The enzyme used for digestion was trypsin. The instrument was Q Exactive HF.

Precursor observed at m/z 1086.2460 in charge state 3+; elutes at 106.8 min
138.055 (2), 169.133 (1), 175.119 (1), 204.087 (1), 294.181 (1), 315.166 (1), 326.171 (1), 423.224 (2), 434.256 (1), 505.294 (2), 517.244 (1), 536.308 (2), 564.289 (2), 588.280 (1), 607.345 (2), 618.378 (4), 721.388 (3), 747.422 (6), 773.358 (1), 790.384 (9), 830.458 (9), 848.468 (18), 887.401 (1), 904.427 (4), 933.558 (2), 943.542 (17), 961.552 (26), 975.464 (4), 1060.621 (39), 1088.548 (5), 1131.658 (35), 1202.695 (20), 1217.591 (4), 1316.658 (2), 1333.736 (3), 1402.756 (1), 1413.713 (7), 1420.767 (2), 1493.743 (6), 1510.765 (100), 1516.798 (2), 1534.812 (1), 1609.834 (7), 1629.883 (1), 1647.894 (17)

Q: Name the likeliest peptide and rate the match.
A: (tmtpro)-EAIETIVAAMSNLVPPVELANPENQFR (confidence 99%)

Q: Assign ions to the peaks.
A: y13 at 1510.765, b7 at 1060.621, b8 at 1131.658, b6 at 961.552, b9 at 1202.695, b5 at 848.468, b6-H2O at 943.542, b13 at 1647.894, b5-H2O at 830.458, y6 at 790.384, y14 at 1609.834, y12 at 1413.713, y13-NH3 at 1493.743, b4 at 747.422, y9 at 1088.548, y7 at 904.427, y8 at 975.464, y10 at 1217.591, b3 at 618.378, b10 at 1333.736, PPVELA internal at 607.345, b11 at 1420.767, PPVE internal at 423.224, a6 at 933.558, y4 at 564.289, y11 at 1316.658, b12-H2O at 1516.798, PPVEL internal at 536.308, b2 at 505.294, SNL internal at 315.166, b1 at 434.256, b12 at 1534.812, b11-H2O at 1402.756, VPP internal at 294.181, b13-H2O at 1629.883, PVE internal at 326.171, y1 at 175.119, y7-NH3 at 887.401, y6-NH3 at 773.358